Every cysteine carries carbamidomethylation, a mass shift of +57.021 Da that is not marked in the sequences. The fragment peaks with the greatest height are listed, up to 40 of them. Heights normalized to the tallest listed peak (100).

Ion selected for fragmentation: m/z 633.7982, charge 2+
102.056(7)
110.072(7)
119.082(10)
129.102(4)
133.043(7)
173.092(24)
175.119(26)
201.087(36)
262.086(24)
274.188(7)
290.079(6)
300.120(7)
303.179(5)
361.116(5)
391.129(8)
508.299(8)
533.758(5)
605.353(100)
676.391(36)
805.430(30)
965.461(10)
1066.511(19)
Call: AETCEAPPHVR (99%)
Modifications: only the fixed ones
Mass error: -0.3 ppm
Intensity explained: 95%
Backbone bonds with an ion: 8 of 10
Protein: Isoquinoline 1-oxidoreductase, beta subunit (iorB, Q1D2Y3)
Species: Myxococcus xanthus
Explained peaks:
| m/z | ion |
|---|---|
| 175.119 | y_1 |
| 274.188 | y_2 |
| 508.299 | y_4 |
| 605.353 | y_5 |
| 303.179 | y_5^2 |
| 676.391 | y_6 |
| 805.430 | y_7 |
| 965.461 | y_8 |
| 1066.511 | y_9 |
| 533.758 | y_9^2 |
| 201.087 | b_2 |
| 173.092 | a_2 |
| 262.086 | int(TC) |
| 290.079 | int(CE) |
| 361.116 | int(CEA) |
| 391.129 | int(ETC) |
| 102.056 | Imm-E |
| 110.072 | Imm-H |
| 133.043 | Imm-C(cam) |

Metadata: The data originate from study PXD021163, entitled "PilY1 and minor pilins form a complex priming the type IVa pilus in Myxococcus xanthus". Source organism: Myxococcus xanthus DK 1622. Sample details: strain: DK1622 derivative. The peptides come from proteins digested with trypsin. The experiment used Q Exactive as its mass spectrometer.